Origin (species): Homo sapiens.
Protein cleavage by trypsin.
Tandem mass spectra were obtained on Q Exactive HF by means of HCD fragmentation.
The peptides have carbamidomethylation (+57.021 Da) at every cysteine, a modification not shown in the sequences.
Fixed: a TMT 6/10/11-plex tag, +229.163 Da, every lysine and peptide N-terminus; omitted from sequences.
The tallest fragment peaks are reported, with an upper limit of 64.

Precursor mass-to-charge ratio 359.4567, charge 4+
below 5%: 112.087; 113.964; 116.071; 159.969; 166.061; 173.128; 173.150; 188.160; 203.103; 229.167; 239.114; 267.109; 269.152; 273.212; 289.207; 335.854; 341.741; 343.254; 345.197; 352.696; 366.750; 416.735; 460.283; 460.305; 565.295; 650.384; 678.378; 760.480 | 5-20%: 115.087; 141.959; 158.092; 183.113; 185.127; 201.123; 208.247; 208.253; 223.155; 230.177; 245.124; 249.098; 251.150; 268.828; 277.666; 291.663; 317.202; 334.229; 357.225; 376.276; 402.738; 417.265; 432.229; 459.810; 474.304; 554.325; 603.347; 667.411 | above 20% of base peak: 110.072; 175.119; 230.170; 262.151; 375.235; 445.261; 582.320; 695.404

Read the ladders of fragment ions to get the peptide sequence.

The 4+ precursor at m/z 359.4567 corresponds to a neutral mass of 1433.798 Da.

Stepping through the y ions from the C-terminus, beginning from water plus a proton (19.018):
y1 175.119: +156.101 = R
y2 262.151: +87.032 = S
y3 375.235: +113.084 = L/I
y4 474.304: +99.069 = V
y5 603.347: +129.043 = E
The whole peptide (MH+) lies 831.46 above the last y ion, matching a stretch of undetermined residues

Stepping through the b ions from the N-terminus, beginning from a proton (1.007):
b1 317.202: +316.195 = S with the terminal +229.16
b2 445.261: +128.059 = Q
b3 582.320: +137.059 = H
b4 695.404: +113.084 = L/I

The complement of y 603.347 lies 137.06 from b 695.404: H

Calculated mass 1433.794 Da; matched peptide SQHLHEVLSR. The masses do not tell L from I, so that choice is not read from the ladders.

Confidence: 0.99
Annotation:
110.07	imm H
112.09	imm R-NH3
158.09	y1-NH3
173.13	internal-LS-CO
175.12	y1
183.11	internal-LS-H2O
201.12	internal-LS
223.16	internal-HL-CO
230.17	tag ion
239.11	internal-HE-CO
245.12	y2-NH3
249.10	internal-HE-H2O
251.15	internal-HL
262.15	y2
267.11	internal-HE
289.21	a1
291.66	b3²⁺
317.20	b1
357.23	y3-H2O
375.24	y3
416.74	b5²⁺
417.27	a2
445.26	b2
474.30	y4
554.33	a3
565.30	b3-NH3
582.32	b3
603.35	y5
667.41	a4
678.38	b4-NH3
695.40	b4